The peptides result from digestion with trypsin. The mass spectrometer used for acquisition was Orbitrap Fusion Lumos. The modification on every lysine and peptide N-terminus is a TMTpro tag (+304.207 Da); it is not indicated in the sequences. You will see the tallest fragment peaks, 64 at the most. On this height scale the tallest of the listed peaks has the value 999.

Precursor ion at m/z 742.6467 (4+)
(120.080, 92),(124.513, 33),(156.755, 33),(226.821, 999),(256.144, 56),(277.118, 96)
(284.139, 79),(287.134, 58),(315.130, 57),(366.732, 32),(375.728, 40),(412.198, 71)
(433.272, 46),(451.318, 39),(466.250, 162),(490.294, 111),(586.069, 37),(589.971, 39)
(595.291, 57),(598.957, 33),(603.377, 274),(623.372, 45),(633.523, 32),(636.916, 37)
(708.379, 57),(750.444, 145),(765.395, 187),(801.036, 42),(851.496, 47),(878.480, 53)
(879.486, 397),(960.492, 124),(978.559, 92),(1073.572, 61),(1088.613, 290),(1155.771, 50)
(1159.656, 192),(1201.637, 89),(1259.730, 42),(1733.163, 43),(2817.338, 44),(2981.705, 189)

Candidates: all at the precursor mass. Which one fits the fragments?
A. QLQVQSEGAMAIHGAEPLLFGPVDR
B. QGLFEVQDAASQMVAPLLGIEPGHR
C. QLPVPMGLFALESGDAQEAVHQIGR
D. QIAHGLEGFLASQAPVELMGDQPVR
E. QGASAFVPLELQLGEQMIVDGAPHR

Best fit: B
Matched b and y ion counts: 2 for A, 13 for B, 1 for C, 1 for D and 2 for E.

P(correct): 99%
Explained peaks: y4+ (466.250) | y5+ +E (595.291) | y6+ +I (708.379) | y7+ +G (765.395) | y8+ +L (878.480) | y10+ +PL (1088.613) | y11+ +A (1159.656) | b1+ +Q (433.272) | b2+ +G (490.294) | b3+ +L (603.377) | b4+ +F (750.444) | b5+ +E (879.486) | b6+ +V (978.559) | a5+ (851.496) | internal-FE (277.118) | internal-ASQ (287.134) | internal-QDA (315.130) | internal-PLLGIE (623.372) | immonium F (120.080)